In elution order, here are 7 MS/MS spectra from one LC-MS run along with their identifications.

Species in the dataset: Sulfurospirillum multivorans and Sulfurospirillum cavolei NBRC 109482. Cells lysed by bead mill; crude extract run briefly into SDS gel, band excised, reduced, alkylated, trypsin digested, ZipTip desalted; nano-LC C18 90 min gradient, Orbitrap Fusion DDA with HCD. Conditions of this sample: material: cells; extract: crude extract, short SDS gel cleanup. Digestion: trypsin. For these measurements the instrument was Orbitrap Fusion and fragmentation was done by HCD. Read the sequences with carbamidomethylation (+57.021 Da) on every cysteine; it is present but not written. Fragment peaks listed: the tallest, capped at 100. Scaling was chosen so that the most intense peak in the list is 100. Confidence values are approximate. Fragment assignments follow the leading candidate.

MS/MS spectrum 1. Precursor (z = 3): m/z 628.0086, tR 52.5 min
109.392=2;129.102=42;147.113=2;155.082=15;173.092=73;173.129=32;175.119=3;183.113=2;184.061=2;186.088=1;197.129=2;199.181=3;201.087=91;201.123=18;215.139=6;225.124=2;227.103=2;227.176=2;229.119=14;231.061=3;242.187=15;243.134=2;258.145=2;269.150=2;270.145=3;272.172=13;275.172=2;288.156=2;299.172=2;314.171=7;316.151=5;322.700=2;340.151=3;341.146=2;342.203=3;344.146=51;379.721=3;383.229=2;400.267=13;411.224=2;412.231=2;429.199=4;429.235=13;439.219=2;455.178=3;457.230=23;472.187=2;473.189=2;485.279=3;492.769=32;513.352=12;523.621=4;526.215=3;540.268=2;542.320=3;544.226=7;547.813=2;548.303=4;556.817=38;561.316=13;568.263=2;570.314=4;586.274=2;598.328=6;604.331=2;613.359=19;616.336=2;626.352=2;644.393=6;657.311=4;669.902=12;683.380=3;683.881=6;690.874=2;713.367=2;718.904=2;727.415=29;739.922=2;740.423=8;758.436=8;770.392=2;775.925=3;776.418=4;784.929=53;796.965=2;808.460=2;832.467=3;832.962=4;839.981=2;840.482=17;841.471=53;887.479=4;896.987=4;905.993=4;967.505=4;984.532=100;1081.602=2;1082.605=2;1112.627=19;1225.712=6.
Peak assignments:
173.092,a(2)
175.119,y(1)
199.181,int II-28
201.087,b(2)
201.123,int LD-28
215.139,int EL-28
225.124,int EL-18
227.103,int PE
227.176,int II
229.119,int LD
231.061,int DD
242.187,int IK
243.134,int EL
272.172,y(2)
314.171,b(3)
322.700,y(5)(2+)
341.146,int PEN
342.203,int DII
344.146,int LDD
379.721,y(6)(2+)
400.267,y(3)
429.199,b(4)
457.230,int LDDI
472.187,int PENM
473.189,int ELDD
492.769,y(8)(2+)
513.352,y(4)
523.621,y(13)(3+)
526.215,b(5)-18
544.226,b(5)
547.813,y(9)-18(2+)
548.303,y(9)-17(2+)
556.817,y(9)(2+)
561.316,y(14)(3+)
604.331,y(15)(3+)
613.359,y(10)(2+)
644.393,y(5)
657.311,b(6)
669.902,y(11)(2+)
713.367,int PENMIK
718.904,y(12)-17(2+)
727.415,y(12)(2+)
758.436,y(6)
770.392,b(7)
775.925,y(13)-18(2+)
776.418,y(13)-17(2+)
784.929,y(13)(2+)
832.467,y(14)-18(2+)
832.962,y(14)-17(2+)
841.471,y(14)(2+)
887.479,y(7)
896.987,y(15)-18(2+)
905.993,y(15)(2+)
967.505,y(8)-17
984.532,y(8)
1112.627,y(9)
1225.712,y(10)
Top hit: AELDDIIKPENMIKPR (99%)
Elemental formula: C82H140N22O26S; Theoretical neutral mass: 1881.0030 Da; Bond coverage: 15 of 15

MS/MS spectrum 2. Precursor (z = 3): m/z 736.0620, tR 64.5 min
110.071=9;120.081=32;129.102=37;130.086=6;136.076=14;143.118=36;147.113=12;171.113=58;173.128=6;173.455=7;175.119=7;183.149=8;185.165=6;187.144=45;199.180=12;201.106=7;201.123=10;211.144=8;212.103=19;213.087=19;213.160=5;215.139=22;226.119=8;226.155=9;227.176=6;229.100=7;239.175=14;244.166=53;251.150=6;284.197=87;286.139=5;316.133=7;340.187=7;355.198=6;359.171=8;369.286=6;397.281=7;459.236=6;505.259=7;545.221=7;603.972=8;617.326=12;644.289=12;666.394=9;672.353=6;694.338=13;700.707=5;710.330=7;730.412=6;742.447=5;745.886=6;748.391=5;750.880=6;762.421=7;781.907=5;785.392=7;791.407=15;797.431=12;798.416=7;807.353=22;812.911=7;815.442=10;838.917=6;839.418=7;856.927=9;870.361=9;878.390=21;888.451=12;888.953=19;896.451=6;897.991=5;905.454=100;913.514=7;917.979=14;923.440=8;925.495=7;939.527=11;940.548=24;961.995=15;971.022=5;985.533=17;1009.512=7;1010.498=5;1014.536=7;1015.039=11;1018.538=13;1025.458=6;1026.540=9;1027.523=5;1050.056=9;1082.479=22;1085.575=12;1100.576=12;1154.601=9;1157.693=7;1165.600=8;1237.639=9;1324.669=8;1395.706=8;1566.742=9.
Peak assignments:
110.071,imm. H
129.102,y(1)-18
130.086,y(1)-17
143.118,a(2)
147.113,y(1)
171.113,b(2)
173.128,int LS-28
183.149,int LP-28
185.165,int VL-28
199.180,int LL-28
201.106,int PM-28
201.123,int LS
211.144,int LP
213.160,int VL
226.119,int QP
226.155,y(2)-18
227.176,int LL
229.100,int PM
244.166,y(2)
284.197,b(3)
316.133,int PMS
355.198,y(3)-17
369.286,a(4)
397.281,b(4)
617.326,y(6)
730.412,y(7)
791.407,y(15)(2+)
856.927,y(16)(2+)
896.451,y(17)-18(2+)
905.454,y(17)(2+)
917.979,b(18)(2+)
940.548,y(9)
961.995,y(18)(2+)
1018.538,y(19)(2+)
1100.576,y(10)
1237.639,y(11)
1324.669,y(12)
1395.706,y(13)
Top hit: AVLLPMSVASHCPLLSSAQPK (99%)
Elemental formula: C97H164N26O28S2; Theoretical neutral mass: 2205.1650 Da; Bond coverage: 15 of 20

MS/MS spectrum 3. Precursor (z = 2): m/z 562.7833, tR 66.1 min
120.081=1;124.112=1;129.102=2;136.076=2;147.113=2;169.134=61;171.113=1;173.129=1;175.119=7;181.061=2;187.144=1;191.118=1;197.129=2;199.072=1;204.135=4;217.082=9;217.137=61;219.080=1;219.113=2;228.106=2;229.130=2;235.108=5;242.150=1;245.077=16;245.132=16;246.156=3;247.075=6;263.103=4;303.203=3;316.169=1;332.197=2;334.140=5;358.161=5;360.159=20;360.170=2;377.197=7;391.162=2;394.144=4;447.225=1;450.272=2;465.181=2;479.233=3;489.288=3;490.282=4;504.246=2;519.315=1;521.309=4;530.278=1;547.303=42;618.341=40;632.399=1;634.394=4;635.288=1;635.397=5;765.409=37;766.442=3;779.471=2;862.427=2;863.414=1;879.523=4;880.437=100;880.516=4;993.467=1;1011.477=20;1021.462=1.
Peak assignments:
120.081,imm. F
171.113,int GL
175.119,y(1)
191.118,int FA-28
217.137,a(2)
219.080,int MD-28
219.113,int FA
229.130,y(2)-17
235.108,int DF-28
242.150,int AGL
245.132,b(2)
246.156,y(2)
247.075,int MD
263.103,int DF
316.169,int LMA
334.140,int DFA
360.159,b(3)
360.170,y(3)-17
377.197,y(3)
391.162,int DFAG
394.144,int MDF
465.181,int MDFA
490.282,y(4)
530.278,y(5)-17
547.303,y(5)
618.341,y(6)
635.288,b(6)
765.409,y(7)
862.427,y(8)-18
863.414,y(8)-17
880.437,y(8)
993.467,y(9)-18
1011.477,y(9)
Top hit: LMDFAGLMAR (99%)
Elemental formula: C49H81N13O13S2; Theoretical neutral mass: 1123.5518 Da; Bond coverage: 9 of 9
Another precursor seems to contribute: DELMIAFVGK (2+), giving y(1) 147.113, y(2) 204.135, b(2) 245.077, y(3) 303.203, b(3) 358.161, y(4) 450.272, y(5) 521.309, y(6) 634.394

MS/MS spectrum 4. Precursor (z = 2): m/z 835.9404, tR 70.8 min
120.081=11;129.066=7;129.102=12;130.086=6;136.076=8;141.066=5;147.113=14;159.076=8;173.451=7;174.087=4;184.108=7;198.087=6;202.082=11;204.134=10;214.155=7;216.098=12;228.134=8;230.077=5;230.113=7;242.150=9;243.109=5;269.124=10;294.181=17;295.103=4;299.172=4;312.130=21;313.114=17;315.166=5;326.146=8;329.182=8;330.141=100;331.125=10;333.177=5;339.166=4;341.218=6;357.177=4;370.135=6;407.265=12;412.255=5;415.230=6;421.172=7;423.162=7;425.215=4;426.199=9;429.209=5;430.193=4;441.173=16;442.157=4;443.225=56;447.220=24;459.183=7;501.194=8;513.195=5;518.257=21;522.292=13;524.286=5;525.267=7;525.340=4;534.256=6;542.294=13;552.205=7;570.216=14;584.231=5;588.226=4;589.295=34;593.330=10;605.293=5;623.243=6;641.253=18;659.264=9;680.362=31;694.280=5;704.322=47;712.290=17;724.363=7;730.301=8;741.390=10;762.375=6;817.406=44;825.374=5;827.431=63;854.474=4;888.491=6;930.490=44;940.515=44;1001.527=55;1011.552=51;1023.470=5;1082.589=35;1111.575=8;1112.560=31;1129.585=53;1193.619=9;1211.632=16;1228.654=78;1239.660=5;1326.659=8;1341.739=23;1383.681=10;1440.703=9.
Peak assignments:
129.102,y(1)-18
130.086,y(1)-17
147.113,y(1)
174.087,a(2)
198.087,int SQ-18
202.082,b(2)
204.134,y(2)
214.155,int QI-28
216.098,int SQ
228.134,int VQ
242.150,int QI
299.172,int VQA
312.130,b(3)-18
313.114,b(3)-17
315.166,y(3)-18
329.182,int SQI
330.141,b(3)
333.177,y(3)
341.218,int QIV
412.255,int IVQA
415.230,a(4)
425.215,b(4)-18
426.199,b(4)-17
429.209,y(4)-18
430.193,y(4)-17
443.225,b(4)
447.220,y(4)
518.257,y(5)
524.286,b(5)-18
525.267,b(5)-17
542.294,b(5)
589.295,y(6)
704.322,y(7)
724.363,b(7)-17
741.390,b(7)
817.406,y(8)
827.431,p-17(2+)
854.474,b(8)
930.490,y(9)
1001.527,y(10)
1082.589,b(10)
1111.575,y(11)-18
1112.560,y(11)-17
1129.585,y(11)
1211.632,y(12)-17
1228.654,y(12)
1341.739,y(13)
Top hit: NSQIVQALIDAANEGK (99%)
Elemental formula: C70H119N21O26; Theoretical neutral mass: 1669.8635 Da; Bond coverage: 14 of 15
Another precursor seems to contribute: AGTGGDEAAIFSADLFK (2+), giving b(2) 129.066, b(3) 230.113, y(2) 294.181, y(3) 407.265, b(6) 459.183, y(4) 522.292, b(7) 588.226, y(5) 593.330, b(8) 659.264, y(6) 680.362, b(9) 730.301, y(8) 940.515, y(9) 1011.552, y(12) 1326.659, y(13) 1383.681, y(14) 1440.703

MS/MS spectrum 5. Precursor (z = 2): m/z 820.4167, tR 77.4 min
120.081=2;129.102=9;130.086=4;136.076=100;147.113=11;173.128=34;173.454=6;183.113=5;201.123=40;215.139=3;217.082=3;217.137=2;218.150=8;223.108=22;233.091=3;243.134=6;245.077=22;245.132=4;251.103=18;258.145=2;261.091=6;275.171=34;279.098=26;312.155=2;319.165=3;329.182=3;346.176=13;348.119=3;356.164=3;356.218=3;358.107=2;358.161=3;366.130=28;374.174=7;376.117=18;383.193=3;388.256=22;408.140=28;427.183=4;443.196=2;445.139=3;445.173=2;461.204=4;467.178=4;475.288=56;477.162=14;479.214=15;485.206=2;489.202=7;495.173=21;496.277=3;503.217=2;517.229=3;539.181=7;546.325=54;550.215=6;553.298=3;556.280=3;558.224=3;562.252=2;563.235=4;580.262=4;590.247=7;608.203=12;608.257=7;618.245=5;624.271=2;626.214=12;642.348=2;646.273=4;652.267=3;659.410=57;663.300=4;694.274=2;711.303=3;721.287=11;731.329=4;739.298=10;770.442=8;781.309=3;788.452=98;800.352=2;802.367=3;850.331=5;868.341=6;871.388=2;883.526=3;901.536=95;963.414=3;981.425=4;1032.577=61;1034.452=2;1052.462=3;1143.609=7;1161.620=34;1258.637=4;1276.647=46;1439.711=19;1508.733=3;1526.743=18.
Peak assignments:
129.102,y(1)-18
130.086,y(1)-17
136.076,imm. Y
147.113,y(1)
173.128,a(2)
183.113,b(2)-18
201.123,b(2)
215.139,int LE-28
217.082,int DE-28
217.137,int ML-28
218.150,y(2)
223.108,int SY-28
233.091,int SY-18
243.134,int LE
245.077,int DE
245.132,int ML
251.103,int SY
258.145,y(3)-17
261.091,int EM
275.171,y(3)
279.098,int YD
329.182,int ASLG
346.176,b(3)-18
348.119,int SYD-18
356.164,int EML-18
356.218,int LEL
358.107,int DEM-18
366.130,int SYD
374.174,int EML
376.117,int DEM
388.256,y(4)
408.140,int YDE
461.204,b(4)-18
475.288,y(5)
479.214,b(4)
489.202,int DEML
495.173,int SYDE
503.217,int EMLE
539.181,int YDEM
546.325,y(6)
580.262,a(5)
590.247,b(5)-18
608.257,b(5)
659.410,y(7)
711.303,a(6)
721.287,b(6)-18
739.298,b(6)
770.442,y(8)-18
788.452,y(8)
883.526,y(9)-18
901.536,y(9)
963.414,b(8)-18
981.425,b(8)
1032.577,y(10)
1143.609,y(11)-18
1161.620,y(11)
1258.637,y(12)-18
1276.647,y(12)
1439.711,y(13)
1508.733,y(14)-18
1526.743,y(14)
Top hit: ISYDEMLELASLGAK (99%)
Elemental formula: C72H118N16O25S; Theoretical neutral mass: 1638.8175 Da; Bond coverage: 14 of 14

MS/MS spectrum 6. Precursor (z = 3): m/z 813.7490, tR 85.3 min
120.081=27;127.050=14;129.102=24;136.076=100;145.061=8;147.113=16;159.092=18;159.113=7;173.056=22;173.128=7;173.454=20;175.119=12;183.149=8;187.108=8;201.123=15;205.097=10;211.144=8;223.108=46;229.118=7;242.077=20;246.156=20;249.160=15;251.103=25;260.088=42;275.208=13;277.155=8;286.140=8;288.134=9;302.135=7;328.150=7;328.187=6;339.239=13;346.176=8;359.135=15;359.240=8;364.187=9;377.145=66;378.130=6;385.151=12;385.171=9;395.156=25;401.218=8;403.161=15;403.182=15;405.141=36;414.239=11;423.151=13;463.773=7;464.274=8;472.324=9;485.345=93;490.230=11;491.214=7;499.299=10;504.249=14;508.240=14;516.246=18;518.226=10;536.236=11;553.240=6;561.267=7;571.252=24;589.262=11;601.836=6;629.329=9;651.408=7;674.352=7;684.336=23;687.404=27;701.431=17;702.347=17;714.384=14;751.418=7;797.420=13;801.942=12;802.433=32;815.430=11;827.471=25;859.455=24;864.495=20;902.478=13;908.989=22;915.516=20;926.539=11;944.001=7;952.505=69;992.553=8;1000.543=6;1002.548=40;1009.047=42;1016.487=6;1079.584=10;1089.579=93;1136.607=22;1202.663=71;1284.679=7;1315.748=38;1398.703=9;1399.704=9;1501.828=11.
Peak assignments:
129.102,y(1)-18
136.076,imm. Y
145.061,a(2)
147.113,y(1)
159.092,imm. W
159.113,int SV-28
173.056,b(2)
173.128,int LS-28
183.149,int PL-28
187.108,int SV
201.123,int LS
211.144,int PL
223.108,int SY-28
229.118,int LD
242.077,b(3)-18
249.160,int YL-28
251.103,int SY
260.088,b(3)
275.208,y(2)
277.155,int YL
288.134,int TW
302.135,int SVD
339.239,int PLK
346.176,int SYL-18
364.187,int SYL
385.151,int DTW-18
395.156,a(4)
401.218,int TWL
403.161,int DTW
403.182,int SVDT
405.141,b(4)-18
423.151,b(4)
485.345,y(4)
508.240,a(5)
516.246,int DTWL
518.226,b(5)-18
536.236,b(5)
601.836,y(11)(2+)
687.404,y(6)
751.418,y(13)(2+)
801.942,y(14)(2+)
802.433,y(7)
859.455,y(15)(2+)
908.989,y(16)(2+)
915.516,y(8)
952.505,y(17)(2+)
1000.543,y(18)-17(2+)
1002.548,y(9)
1009.047,y(18)(2+)
1089.579,y(10)
1202.663,y(11)
1315.748,y(12)
1501.828,y(13)
Top hit: GDSYLSVDTWLLSSLDSDPLKK (99%)
Elemental formula: C109H171N25O38; Theoretical neutral mass: 2438.2217 Da; Bond coverage: 18 of 21

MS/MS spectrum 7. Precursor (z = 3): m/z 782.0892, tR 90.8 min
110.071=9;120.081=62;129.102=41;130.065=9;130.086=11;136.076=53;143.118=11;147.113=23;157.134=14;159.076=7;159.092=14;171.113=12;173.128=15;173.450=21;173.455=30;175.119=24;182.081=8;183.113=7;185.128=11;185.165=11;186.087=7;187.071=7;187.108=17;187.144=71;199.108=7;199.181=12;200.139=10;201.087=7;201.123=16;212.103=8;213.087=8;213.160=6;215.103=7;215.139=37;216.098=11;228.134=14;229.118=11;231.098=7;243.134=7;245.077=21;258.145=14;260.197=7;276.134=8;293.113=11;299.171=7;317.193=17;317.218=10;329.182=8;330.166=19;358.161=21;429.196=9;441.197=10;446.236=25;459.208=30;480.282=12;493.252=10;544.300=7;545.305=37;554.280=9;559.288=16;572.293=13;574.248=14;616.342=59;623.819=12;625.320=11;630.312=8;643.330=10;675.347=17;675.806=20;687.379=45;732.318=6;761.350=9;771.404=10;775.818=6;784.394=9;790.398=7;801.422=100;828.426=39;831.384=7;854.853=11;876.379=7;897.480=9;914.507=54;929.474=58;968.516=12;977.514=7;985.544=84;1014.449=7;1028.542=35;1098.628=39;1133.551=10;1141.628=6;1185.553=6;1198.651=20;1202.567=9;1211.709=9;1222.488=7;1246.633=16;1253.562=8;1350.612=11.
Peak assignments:
120.081,imm. F
143.118,int AV-28
157.134,int IA-28
171.113,int AV
175.119,y(1)
185.128,int IA
186.087,int NA
187.144,a(2)
200.139,int NL-28
201.087,int EA
201.123,int ID-28
215.139,b(2)
216.098,int TN
228.134,int NL
229.118,int ID
243.134,int EI
245.077,int DE
276.134,int FQ
299.171,int ALN
317.193,y(3)
329.182,int TNL
330.166,b(3)
358.161,int IDE
429.196,int DEIA
441.197,b(4)-18
446.236,y(4)
459.208,b(4)
544.300,a(5)
545.305,y(5)
554.280,b(5)-18
572.293,b(5)
616.342,y(6)
625.320,b(6)-18
643.330,b(6)
687.379,y(7)
784.394,y(8)-17
790.398,b(7)
801.422,y(8)
897.480,y(9)-17
914.507,y(9)
968.516,y(10)-17
985.544,y(10)
1098.628,y(11)
1133.551,b(10)
1211.709,y(12)
1246.633,b(11)
Top hit: TIDEIAFQTNLLALNAAVEAAR (99%)
Elemental formula: C103H170N28O34; Theoretical neutral mass: 2343.2434 Da; Bond coverage: 17 of 21